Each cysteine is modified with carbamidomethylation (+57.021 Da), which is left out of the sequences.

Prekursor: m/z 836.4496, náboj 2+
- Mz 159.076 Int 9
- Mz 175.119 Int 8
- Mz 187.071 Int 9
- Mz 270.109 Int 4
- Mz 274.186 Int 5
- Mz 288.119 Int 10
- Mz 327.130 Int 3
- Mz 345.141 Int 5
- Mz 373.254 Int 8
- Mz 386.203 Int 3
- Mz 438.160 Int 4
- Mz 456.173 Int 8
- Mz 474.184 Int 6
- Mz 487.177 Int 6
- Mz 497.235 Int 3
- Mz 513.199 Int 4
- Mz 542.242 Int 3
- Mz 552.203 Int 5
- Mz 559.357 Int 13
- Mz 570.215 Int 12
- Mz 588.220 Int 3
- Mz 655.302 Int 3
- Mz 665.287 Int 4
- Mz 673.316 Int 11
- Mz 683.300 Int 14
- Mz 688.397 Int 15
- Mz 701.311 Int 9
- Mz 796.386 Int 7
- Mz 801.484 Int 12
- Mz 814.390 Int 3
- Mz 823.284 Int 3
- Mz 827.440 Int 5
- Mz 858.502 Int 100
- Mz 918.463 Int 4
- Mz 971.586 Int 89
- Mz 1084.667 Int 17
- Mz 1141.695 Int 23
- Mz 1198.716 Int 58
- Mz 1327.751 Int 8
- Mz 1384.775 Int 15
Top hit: TGEGEGGIIGLESVVVR, 0.99
Formula: C71H122N20O26; Matched intensity: 93%; Bond coverage: 14 of 16; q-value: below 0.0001; Protein match: L-asparaginase (SMACR_03341, A0A8S8ZIP1); Residues: 397-413
Peaks accounted for:
159.076,b2
175.119,y1
187.071,int. GE
270.109,b3-H2O
274.186,y2
288.119,b3
327.130,b4-H2O
345.141,b4
373.254,y3
456.173,b5-H2O
474.184,b5
513.199,b6-H2O
559.357,y5
570.215,b7-H2O
588.220,b7
673.316,a8
683.300,b8-H2O
688.397,y6
701.311,b8
796.386,b9-H2O
801.484,y7
814.390,b9
827.440,precursor-H2O^2
858.502,y8
971.586,y9
1084.667,y10
1141.695,y11
1198.716,y12
1327.751,y13
1384.775,y14

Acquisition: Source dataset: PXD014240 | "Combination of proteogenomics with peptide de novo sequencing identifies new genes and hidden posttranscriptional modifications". Biological source: Sordaria macrospora. Conditions of this sample: strain: R19027 (wild type); genotype: wild type; genome: PRJNA391581; material: mycelium; time: 7 days; medium: BMM liquid medium; method: trypsin digestion, pH 8. The enzyme used for digestion was trypsin.